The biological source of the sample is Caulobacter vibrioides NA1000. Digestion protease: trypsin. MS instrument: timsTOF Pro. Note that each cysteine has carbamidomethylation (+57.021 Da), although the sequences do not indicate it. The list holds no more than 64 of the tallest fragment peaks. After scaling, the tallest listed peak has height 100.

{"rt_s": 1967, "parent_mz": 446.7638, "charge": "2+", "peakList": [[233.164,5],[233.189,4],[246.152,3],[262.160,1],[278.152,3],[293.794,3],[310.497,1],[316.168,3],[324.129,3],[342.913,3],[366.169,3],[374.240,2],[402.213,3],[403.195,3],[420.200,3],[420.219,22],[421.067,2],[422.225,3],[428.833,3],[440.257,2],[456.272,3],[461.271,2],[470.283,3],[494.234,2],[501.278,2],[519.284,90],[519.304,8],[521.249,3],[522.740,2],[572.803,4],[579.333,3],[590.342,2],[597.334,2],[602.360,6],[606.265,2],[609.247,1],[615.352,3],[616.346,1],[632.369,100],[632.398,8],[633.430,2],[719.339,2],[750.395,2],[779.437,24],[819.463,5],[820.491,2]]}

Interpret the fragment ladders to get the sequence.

The precursor's neutral mass is 891.513 Da, given m/z 446.7638 and charge 2+.

y ladder from the C-terminus, baseline water + proton = 19.018:
y2 246.152: +227.134 = a gap that could be A + R, or L/I + N, or Q + V
y4 420.219: +174.067 = perhaps S + S
y5 519.284: +99.065 = V
y6 632.369: +113.085 = L/I
y7 779.437: +147.068 = F
MH+ exceeds the last y ion by 113.08, corresponding to L/I

Sequence with mass gaps: LFLV<gap 174.067><gap 227.134>. L stands for leucine or isoleucine, which have the same mass.

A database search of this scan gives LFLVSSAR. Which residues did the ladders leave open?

174.067 Da is SS, whose residues add up to 174.064.
227.134 Da is AR, whose residues add up to 227.138.
Calculated mass 891.518 Da; observed 891.513 Da.

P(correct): 0.99
Peak labels:
y2: 246.152
y4: 420.219
y5: 519.284
y6: 632.369
y7: 779.437
b3: 374.240
y4-H2O: 402.213
y4-NH3: 403.195
y5-H2O: 501.278
y6-NH3: 615.352
a2: 233.164